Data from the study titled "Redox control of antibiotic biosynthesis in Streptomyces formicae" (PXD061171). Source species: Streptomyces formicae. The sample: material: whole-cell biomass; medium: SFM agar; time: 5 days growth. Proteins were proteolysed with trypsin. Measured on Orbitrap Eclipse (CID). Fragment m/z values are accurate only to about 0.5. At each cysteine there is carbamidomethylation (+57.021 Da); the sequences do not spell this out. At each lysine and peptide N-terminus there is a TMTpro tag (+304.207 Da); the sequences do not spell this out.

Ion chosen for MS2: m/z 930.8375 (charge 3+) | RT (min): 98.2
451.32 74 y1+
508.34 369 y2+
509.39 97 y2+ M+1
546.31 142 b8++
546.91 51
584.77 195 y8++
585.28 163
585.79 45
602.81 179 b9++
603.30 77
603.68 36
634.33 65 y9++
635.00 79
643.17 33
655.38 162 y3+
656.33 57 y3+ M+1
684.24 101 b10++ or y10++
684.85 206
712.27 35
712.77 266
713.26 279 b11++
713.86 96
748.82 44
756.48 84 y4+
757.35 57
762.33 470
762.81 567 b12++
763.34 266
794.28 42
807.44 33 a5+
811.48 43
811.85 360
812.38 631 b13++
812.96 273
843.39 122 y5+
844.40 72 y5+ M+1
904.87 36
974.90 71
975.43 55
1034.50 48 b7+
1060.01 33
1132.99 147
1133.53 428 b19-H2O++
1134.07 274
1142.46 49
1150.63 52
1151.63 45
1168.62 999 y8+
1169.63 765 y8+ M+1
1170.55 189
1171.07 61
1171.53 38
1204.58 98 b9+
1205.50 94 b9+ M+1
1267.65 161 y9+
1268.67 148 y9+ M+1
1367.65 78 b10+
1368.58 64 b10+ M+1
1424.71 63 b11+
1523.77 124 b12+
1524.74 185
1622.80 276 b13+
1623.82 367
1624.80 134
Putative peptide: WSEAGAQGLYGVVPDLSTFGK [0.99]
Mods: only the fixed ones
Calculated mass: 2789.4885 Da
Precursor error: +0.8 ppm
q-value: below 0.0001
Protein: Glutamate-1-semialdehyde aminotransferase (KY5_0147c, A0A291Q0Z0)
Organism: Streptomyces formicae
Observed mass: 2789.491 Da
Order not fixed by the main ion series: W1-Q7, P14-L16